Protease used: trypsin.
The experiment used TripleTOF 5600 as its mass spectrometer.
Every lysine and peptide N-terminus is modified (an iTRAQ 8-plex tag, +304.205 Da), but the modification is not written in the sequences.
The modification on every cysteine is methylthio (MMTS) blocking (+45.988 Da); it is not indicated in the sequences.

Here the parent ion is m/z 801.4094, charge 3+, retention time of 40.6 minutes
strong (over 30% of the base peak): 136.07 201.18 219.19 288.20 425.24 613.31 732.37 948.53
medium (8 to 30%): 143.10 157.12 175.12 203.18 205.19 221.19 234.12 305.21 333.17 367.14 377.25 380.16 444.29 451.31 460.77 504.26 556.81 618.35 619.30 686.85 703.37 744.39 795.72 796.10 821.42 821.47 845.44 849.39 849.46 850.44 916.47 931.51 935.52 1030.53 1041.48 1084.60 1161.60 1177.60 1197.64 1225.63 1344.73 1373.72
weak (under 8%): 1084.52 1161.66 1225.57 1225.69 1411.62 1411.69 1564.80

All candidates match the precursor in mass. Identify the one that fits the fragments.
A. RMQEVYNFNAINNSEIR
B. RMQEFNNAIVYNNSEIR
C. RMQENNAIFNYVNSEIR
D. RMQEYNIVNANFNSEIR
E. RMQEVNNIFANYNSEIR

A
For the b and y ions, the match counts are 13 for A, 5 for B, 4 for C, 4 for D and 5 for E.

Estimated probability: 99%
Peak assignments: {"175.12": "y1", "288.20": "y2", "732.37": "y6", "845.44": "y7", "916.47": "y8", "1030.53": "y9", "1177.60": "y10", "849.46": "b4", "425.24": "b4++", "948.53": "b5", "1225.63": "b7", "613.31": "b7++", "686.85": "b8++", "703.37": "b3-NH3", "931.51": "b5-NH3", "821.47": "a4", "1197.64": "a7", "136.07": "immonium Y"}